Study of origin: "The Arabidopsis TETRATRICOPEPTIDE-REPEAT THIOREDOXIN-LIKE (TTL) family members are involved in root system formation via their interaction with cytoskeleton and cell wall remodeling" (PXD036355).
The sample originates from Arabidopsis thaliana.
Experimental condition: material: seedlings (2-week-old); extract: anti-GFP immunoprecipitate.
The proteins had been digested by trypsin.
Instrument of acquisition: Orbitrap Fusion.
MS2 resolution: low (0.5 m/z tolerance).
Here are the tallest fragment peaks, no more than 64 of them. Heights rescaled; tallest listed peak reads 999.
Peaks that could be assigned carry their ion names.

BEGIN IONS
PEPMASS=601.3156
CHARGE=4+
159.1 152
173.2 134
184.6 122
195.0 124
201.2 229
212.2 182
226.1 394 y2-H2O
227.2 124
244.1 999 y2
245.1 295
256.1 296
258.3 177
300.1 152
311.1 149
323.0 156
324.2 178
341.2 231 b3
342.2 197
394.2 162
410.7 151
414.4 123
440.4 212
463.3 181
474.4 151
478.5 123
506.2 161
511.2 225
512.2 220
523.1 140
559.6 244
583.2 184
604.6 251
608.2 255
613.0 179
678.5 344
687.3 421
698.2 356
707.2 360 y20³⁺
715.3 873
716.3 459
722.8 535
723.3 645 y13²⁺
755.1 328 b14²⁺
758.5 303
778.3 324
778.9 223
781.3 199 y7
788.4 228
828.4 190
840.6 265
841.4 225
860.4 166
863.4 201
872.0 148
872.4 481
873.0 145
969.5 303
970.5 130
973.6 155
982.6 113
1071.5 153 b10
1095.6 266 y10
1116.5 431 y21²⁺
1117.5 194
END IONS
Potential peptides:
  [Carbamidomethyl]-IIGFHGFAGNHVNSIGAYFVPK | moderate, 75%
  IIGFH[Carbamidomethyl]GFAGNHVNSIGAYFVPK | very weak, 10%
  another sequence or form | very weak, 15%
These differ only in where the modification sits.